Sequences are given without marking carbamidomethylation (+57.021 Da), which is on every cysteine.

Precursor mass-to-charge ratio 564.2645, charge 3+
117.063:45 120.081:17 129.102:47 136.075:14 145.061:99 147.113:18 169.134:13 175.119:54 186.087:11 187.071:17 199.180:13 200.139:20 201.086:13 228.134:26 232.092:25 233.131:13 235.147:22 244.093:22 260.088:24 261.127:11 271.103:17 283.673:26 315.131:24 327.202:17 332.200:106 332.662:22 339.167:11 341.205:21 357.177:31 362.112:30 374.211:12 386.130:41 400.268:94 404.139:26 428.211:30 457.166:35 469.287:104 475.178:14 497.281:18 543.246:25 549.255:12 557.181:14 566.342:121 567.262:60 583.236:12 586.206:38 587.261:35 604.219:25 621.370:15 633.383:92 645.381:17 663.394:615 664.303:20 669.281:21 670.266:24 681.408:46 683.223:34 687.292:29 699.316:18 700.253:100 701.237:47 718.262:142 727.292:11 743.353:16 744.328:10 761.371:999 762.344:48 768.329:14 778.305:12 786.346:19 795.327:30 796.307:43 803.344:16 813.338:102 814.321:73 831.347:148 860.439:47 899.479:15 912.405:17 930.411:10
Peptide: no peptide assigned
Observed mass: 1689.772 Da

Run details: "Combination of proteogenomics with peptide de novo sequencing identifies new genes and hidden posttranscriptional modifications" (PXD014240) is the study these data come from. In terms of species, the sample is from Sordaria macrospora. Proteins were digested with trypsin.